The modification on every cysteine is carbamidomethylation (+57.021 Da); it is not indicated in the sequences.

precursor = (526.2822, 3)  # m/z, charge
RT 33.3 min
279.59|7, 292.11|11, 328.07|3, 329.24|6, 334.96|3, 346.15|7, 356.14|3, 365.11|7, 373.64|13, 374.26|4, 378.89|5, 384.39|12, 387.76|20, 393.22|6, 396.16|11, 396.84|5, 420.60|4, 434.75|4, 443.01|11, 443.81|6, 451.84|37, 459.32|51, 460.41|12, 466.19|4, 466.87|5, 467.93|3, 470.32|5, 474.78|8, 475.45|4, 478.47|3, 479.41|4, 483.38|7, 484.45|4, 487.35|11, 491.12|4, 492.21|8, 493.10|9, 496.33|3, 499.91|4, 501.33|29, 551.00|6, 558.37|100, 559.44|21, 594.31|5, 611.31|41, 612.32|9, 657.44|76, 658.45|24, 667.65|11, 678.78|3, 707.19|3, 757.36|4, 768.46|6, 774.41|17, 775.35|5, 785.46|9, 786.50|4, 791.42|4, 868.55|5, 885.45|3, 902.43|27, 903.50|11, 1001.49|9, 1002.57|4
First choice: ENKEQYQVVIQAK
Confidence: confident
Alternatives: none in contention
Mass error: -0.6 ppm
Intensity explained: 66%
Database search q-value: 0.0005
Protein match: Cadherin 10 (Cdh10, F1LR98)
Order not shown by the fragments: E1-N2, K3-Q5, Q11-K13
Annotation: 558.37 = y5 | 657.44 = y6 | 459.32 = y4 | 611.31 = b5-H2O | 451.84 = b7-H2O 2+ | 501.33 = b4 or b8-H2O 2+ | 902.43 = b7-H2O | 658.45 = y6 isotope | 559.44 = y5 isotope | 387.76 = b6-H2O 2+ | 460.41 = y4 isotope | 667.65 = y11 2+ | 903.50 = b7-H2O isotope | 1001.49 = b8-H2O | 785.46 = y7 | 474.78 = y8 2+ | 346.15 = y3 | 393.22 = y7 2+ | 396.84 = b6 2+ | 786.50 = y7 isotope | 1002.57 = b8-H2O isotope

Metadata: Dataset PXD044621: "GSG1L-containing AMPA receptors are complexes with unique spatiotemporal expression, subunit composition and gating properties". Sample species: Rattus norvegicus. Proteolytic enzyme: trypsin. The instrument in this experiment was LTQ Orbitrap Elite. Expect fragment mass errors of up to 0.5 m/z.